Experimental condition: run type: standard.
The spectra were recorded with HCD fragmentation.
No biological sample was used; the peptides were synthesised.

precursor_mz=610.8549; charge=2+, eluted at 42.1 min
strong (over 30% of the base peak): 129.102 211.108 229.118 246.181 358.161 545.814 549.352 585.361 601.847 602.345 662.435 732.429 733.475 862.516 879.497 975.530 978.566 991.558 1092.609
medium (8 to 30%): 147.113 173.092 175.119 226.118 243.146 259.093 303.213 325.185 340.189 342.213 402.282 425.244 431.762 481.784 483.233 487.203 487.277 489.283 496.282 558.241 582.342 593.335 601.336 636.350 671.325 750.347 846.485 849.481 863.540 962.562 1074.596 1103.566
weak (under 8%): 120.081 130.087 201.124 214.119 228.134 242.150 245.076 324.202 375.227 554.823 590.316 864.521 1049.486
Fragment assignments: 120.081 = imm(F), 129.102 = y1-H2O, 130.087 = y1-NH3, 147.113 = y1, 201.124 = int EV-CO, 211.108 = int EV-H2O, 214.119 = int NV, 226.118 = b2-NH3, 229.118 = int EV, 243.146 = b2, 246.181 = y2, 324.202 = b3-H2O, 325.185 = b3-NH3, 340.189 = int PLE, 342.213 = b3, 375.227 = y3, 489.283 = b4, 585.361 = y5, 601.847 = precursor-H2O++, 602.345 = precursor-NH3++, 636.350 = b5, 732.429 = y6, 846.485 = b7, 879.497 = y7, 975.530 = b8, 978.566 = y8, 1074.596 = b9, 1092.609 = y9
Peptide: KNVFFPLEVK
Confidence: very high
Lower-ranked matches: none in contention
PTMs: none
Chemical formula: C60H93N13O14
Precursor error: -1.0 ppm
Precursor neutral mass: 1219.695 Da
Stretches of unproven order: P6-L7